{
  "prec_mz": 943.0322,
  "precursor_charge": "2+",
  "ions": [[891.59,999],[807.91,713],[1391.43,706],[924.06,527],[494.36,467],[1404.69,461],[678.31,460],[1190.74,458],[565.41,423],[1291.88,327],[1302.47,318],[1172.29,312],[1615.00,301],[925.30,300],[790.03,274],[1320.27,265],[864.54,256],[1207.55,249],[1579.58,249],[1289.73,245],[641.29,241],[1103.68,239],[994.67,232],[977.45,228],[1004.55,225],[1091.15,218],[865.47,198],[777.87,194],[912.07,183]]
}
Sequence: GNVPLLTSVLNVIASTMR (99%)
PTMs: none
Formula: C82H145N23O25S
Precursor mass error: -0.2 ppm
Intensity explained: 59%
Bond coverage: 10 of 17
Stretches of unproven order: G1-V3, P4-L5, N11-V12, S15-R18
Assigned peaks:
494.36 → y4+
565.41 → y5+
678.31 → y6+
807.91 → y15++
864.54 → b9-NH3+
891.59 → y8+
977.45 → b10-NH3+
994.67 → b10+
1004.55 → y9+
1103.68 → y10+
1190.74 → y11+
1207.55 → b12+
1291.88 → y12+
1404.69 → y13+
1615.00 → y15+

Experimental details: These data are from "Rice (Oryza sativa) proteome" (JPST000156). The analysed material came from Oryza sativa. Experimental condition: material: undifferentiated cultured cells; extract: tryptic digest. Proteins were cut into peptides with trypsin. Instrument | LTQ Orbitrap. Fragment m/z values are accurate only to about 0.5.